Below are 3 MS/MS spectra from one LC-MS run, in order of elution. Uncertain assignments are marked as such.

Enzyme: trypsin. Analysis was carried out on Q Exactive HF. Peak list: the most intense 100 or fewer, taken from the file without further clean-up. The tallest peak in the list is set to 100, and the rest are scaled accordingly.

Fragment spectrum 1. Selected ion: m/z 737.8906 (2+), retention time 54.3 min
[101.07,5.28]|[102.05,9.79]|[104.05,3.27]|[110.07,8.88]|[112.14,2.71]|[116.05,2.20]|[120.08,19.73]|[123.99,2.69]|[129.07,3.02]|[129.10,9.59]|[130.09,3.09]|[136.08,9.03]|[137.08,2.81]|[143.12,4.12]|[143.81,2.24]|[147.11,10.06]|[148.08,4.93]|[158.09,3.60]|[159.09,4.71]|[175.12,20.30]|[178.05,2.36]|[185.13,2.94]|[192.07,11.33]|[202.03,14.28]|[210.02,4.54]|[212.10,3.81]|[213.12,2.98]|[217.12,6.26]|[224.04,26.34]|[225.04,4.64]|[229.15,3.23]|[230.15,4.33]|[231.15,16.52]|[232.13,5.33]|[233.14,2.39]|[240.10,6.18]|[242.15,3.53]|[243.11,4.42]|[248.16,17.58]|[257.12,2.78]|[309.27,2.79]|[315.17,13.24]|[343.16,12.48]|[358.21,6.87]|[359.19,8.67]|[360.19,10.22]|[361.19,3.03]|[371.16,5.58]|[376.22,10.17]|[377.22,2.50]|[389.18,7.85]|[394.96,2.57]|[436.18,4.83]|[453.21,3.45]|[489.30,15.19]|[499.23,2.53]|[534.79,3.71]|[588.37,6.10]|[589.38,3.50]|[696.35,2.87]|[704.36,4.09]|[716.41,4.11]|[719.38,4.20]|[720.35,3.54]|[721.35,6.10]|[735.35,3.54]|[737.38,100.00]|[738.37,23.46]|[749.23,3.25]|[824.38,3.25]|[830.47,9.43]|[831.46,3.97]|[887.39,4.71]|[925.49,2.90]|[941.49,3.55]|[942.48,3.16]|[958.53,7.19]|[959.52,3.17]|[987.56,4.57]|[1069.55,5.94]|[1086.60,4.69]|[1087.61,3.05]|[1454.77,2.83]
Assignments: -
Top candidate: unknown

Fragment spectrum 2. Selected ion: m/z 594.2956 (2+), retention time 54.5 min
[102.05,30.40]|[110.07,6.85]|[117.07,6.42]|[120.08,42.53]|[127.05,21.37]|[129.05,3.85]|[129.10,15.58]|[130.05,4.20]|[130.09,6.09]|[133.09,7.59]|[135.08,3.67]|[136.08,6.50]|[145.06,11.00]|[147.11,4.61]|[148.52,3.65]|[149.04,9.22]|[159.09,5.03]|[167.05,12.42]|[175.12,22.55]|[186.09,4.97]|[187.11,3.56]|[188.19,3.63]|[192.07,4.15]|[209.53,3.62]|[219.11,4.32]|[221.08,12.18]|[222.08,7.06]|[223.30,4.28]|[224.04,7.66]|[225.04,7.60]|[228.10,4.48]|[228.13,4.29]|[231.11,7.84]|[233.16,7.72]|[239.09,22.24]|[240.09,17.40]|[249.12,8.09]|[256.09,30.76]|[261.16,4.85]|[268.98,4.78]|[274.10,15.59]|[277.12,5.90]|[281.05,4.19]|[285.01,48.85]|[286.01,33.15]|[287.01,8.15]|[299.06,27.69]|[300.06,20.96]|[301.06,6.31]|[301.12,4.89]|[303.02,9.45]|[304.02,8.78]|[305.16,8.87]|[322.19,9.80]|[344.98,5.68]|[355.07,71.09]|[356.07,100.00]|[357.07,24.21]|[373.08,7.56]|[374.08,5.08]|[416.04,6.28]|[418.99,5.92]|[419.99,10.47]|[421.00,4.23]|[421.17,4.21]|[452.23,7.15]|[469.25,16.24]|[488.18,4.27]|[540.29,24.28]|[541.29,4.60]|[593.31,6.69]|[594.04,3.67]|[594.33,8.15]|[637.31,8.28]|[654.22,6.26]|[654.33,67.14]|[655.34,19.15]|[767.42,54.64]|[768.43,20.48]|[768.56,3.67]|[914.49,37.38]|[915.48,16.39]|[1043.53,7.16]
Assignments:
- y1, 175.12
- y2, 322.19
- y3, 469.25
- y4, 540.29
- y5, 654.33
- y6, 767.42
- y7, 914.49
- y8, 1043.53
- b2, 145.06
- b3, 274.10
- b4, 421.17
- y2-NH3, 305.16
- y3-NH3, 452.23
- y5-NH3, 637.31
- b2-H2O, 127.05
- b3-H2O, 256.09
- a2, 117.07
- E immonium, 102.05
- F immonium, 120.08
- y4 isotope, 541.29
- y5 isotope, 655.34
- y6 isotope, 768.43
- y7 isotope, 915.48
Top candidate: GSEFLNAFFR, firm
Error: -0.4 ppm | Backbone bonds with an ion: 8 of 9 | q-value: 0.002 | Stretches of unproven order: G1-S2

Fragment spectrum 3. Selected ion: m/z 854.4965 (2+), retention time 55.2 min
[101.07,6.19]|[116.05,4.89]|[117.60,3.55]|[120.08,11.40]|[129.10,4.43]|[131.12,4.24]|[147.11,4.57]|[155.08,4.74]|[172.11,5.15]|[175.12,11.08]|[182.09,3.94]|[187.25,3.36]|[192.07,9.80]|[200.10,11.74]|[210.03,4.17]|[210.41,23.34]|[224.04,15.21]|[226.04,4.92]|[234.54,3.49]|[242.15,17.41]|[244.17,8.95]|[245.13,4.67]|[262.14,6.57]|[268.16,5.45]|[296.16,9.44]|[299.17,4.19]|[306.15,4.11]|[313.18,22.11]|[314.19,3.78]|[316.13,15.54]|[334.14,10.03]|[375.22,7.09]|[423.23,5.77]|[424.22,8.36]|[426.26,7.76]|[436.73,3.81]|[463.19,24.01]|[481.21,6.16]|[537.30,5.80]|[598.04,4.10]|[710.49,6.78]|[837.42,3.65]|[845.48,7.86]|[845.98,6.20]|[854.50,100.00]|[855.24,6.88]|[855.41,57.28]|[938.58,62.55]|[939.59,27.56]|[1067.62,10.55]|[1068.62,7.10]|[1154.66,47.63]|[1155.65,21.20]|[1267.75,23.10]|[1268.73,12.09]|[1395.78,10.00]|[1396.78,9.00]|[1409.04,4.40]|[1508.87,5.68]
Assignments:
- y1, 175.12
- y6, 710.49
- y8, 938.58
- y9, 1067.62
- y10, 1154.66
- y11, 1267.75
- y12, 1395.78
- y13, 1508.87
- b2, 200.10
- b3, 313.18
- b2-H2O, 182.09
- b3-NH3, 296.16
- b4-H2O, 423.23
- b4-NH3, 424.22
- b5-NH3, 537.30
- a1, 101.07
- a2, 172.11
- precursor-H2O++, 845.48
- precursor++, 854.50
- internal-LQ, 242.15
- b3 isotope, 314.19
- y8 isotope, 939.59
- y9 isotope, 1068.62
- y10 isotope, 1155.65
- y12 isotope, 1396.78
Top candidate: QALQLSEPMPLLIVR, firm
Error: +1.8 ppm | Backbone bonds with an ion: 8 of 14 | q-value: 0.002 | Stretches of unproven order: Q1-A2, P8-M9, P10-V14